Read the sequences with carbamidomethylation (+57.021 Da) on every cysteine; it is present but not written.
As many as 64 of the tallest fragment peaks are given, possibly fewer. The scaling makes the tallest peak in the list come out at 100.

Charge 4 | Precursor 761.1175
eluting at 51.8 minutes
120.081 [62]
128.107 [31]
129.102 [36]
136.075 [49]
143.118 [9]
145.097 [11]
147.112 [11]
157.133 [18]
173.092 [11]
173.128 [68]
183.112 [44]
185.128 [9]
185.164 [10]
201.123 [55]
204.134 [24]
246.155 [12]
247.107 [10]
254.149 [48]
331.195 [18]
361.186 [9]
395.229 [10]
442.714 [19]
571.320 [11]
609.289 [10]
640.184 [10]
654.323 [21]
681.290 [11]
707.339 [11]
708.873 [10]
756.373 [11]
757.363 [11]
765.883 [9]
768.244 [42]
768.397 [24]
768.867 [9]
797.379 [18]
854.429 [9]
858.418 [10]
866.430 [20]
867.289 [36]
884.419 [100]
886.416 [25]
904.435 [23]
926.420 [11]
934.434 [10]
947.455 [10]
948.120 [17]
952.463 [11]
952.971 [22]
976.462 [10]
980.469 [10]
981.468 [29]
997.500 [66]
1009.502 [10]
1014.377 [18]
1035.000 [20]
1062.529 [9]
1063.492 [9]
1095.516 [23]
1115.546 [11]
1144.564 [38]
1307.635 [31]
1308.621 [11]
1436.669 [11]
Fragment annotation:
120.081  immonium F
129.102  y1-H2O+
136.075  immonium Y
145.097  internal TA-CO
147.112  y1+
157.133  internal AI-CO
173.092  internal TA
173.128  a2+
183.112  b2-H2O+
185.128  internal AI
201.123  b2+
204.134  y2+
254.149  b3-H2O+
442.714  y8++
654.323  y11++
756.373  precursor-H2O++++
797.379  y7+
858.418  b8+
884.419  y8+
947.455  y25+++
980.469  y9-NH3+
981.468  y17-NH3++
997.500  y9+
1009.502  y18-H2O++
1062.529  b10+
1144.564  y10+
1307.635  y11+
1436.669  y12+
First choice: VTAIDDKDFGLNSEVEYFISNDNHLGK picked at isotope +1
Est. probability: 75%
Close rivals: VTAIDDKDFGLN[+0.9840]SEVEYFISNDNHLGK (prob. 10%)
Deamidation and a 13C precursor both add about 1 Da.
From protein: Protocadherin Fat 4 (FAT4, Q6V0I7); Observed mass: 3040.441 Da (M+1 peak)

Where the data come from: The sample was obtained from Homo sapiens. Enzymatic digestion was performed using trypsin. Method used for fragmentation: HCD.